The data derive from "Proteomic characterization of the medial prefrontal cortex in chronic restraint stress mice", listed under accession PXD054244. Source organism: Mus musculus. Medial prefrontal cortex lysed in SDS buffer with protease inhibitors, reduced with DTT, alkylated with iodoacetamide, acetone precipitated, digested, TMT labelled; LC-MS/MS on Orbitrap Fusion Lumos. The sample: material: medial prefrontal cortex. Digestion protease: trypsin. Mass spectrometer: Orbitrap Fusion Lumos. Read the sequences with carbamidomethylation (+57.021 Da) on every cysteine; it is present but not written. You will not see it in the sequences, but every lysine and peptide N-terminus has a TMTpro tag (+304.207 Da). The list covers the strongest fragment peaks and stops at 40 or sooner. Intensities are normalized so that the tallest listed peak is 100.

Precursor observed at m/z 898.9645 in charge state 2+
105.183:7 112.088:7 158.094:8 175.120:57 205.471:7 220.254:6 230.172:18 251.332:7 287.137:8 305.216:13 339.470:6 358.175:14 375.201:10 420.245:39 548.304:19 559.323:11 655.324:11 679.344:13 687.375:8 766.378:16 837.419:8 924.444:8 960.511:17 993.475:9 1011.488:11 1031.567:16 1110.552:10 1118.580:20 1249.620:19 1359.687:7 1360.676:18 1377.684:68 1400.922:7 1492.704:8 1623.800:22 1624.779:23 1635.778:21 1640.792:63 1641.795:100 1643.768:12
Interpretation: DQMSASSVQALAER (prob. 0.99)
Molecular formula: C67[13C]7H126N20[15N]2O27S
Calculated monoisotopic mass: 1795.9059 Da
Explained intensity: 58%
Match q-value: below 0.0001
Taxon: Mus musculus
Neutral mass: 1795.914 Da
Order not shown by the fragments: A10-L11, A12-E13
Peak assignments:
112.088 R-NH3 immonium
158.094 y1-NH3
175.120 y1
287.137 y2-NH3
305.216 whole tag
358.175 y3-NH3
375.201 y3
420.245 b1
548.304 b2
559.323 y5
679.344 b3
687.375 y6
766.378 b4
837.419 b5
924.444 b6
960.511 y9
993.475 b7-H2O
1011.488 b7
1031.567 y10
1110.552 b8
1118.580 y11
1249.620 y12
1359.687 y13-H2O
1360.676 y13-NH3
1377.684 y13